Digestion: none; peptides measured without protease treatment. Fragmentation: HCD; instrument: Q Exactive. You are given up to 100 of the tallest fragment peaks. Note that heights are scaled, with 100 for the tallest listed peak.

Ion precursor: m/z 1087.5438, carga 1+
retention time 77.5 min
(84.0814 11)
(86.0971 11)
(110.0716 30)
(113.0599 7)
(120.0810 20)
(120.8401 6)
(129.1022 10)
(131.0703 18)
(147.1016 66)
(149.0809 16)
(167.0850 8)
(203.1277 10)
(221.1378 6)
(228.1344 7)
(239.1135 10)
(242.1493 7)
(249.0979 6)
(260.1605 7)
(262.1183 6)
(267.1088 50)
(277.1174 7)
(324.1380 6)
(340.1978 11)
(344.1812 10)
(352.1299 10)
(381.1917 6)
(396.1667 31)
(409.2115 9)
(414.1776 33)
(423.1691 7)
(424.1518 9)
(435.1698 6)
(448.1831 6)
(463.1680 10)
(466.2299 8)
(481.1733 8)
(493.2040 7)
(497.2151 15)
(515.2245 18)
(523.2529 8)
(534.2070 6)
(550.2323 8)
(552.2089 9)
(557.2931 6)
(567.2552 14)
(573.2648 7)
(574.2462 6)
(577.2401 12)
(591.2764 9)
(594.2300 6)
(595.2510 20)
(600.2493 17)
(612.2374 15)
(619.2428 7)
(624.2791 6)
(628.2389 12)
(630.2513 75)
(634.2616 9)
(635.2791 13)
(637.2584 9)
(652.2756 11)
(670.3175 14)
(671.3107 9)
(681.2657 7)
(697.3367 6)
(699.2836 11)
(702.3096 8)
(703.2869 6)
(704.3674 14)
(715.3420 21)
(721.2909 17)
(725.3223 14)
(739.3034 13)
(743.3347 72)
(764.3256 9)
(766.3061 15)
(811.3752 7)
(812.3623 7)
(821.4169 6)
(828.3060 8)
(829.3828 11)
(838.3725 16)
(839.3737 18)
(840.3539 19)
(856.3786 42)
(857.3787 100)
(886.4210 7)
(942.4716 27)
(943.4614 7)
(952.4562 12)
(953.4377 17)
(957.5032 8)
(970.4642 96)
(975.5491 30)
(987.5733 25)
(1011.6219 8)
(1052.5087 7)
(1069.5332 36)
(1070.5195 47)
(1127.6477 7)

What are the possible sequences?
HEFTDLNLV - 0.99

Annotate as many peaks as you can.
267.1088 is b2, 414.1776 is b3, 515.2245 is b4, 630.2513 is b5, 743.3347 is b6, 857.3787 is b7, 970.4642 is b8, 497.2151 is b4-18, 612.2374 is b5-18, 725.3223 is b6-18, 839.3737 is b7-18, 840.3539 is b7-17, 952.4562 is b8-18, 953.4377 is b8-17, 239.1135 is a2, 715.3420 is a6, 829.3828 is a7, 942.4716 is a8, 1069.5332 is precursor-18, 1070.5195 is precursor-17, 228.1344 is int. LN, 277.1174 is int. EF, 86.0971 is Imm-L/I, 110.0716 is Imm-H, 120.0810 is Imm-F

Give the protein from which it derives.
Cytohesin-1 (CYTH1, Q15438), residues 134 to 142; number of other genes with the same peptide: 1.

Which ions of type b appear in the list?
b2, b3, b4, b5, b6, b7 and b8.

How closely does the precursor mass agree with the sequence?
We calculate m/z 1087.5419, so the error is +1.8 ppm.

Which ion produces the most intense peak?
m/z 857.3787, ion b7, the first 7 residues (HEFTDLN), charge 1+.